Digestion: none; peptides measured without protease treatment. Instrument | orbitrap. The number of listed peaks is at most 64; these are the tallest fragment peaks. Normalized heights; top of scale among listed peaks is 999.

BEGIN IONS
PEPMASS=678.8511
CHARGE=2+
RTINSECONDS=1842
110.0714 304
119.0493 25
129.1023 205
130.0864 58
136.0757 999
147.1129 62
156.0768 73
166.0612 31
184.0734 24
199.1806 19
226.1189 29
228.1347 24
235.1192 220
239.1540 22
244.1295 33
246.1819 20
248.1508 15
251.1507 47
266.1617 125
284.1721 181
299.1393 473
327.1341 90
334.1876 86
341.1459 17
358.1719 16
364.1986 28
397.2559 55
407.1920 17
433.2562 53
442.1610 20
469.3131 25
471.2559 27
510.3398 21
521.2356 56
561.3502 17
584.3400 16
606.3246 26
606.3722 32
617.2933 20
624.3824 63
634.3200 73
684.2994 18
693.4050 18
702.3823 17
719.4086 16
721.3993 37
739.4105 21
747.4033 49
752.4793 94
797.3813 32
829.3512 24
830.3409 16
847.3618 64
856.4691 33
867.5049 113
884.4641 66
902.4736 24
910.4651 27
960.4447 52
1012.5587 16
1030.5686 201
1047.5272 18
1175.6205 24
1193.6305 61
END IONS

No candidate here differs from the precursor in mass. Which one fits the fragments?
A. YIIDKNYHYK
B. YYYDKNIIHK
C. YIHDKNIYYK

Choose B, YYYDKNIIHK.

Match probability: 0.99
Peak assignments: 147.1129 = y1; 284.1721 = y2; 397.2559 = y3; 510.3398 = y4; 624.3824 = y5; 752.4793 = y6; 867.5049 = y7; 1030.5686 = y8; 1193.6305 = y9; 327.1341 = b2; 847.3618 = b6; 960.4447 = b7; 129.1023 = y1-H2O; 130.0864 = y1-NH3; 266.1617 = y2-H2O; 1012.5587 = y8-H2O; 1175.6205 = y9-H2O; 829.3512 = b6-H2O; 830.3409 = b6-NH3; 299.1393 = a2; 228.1347 = int NI; 244.1295 = int DK; 251.1507 = int IH; 358.1719 = int DKN; 407.1920 = int YDK; 442.1610 = int YYD; 469.3131 = int KNII; 471.2559 = int DKNI; 521.2356 = int YDKN; 110.0714 = Imm-H; 136.0757 = Imm-Y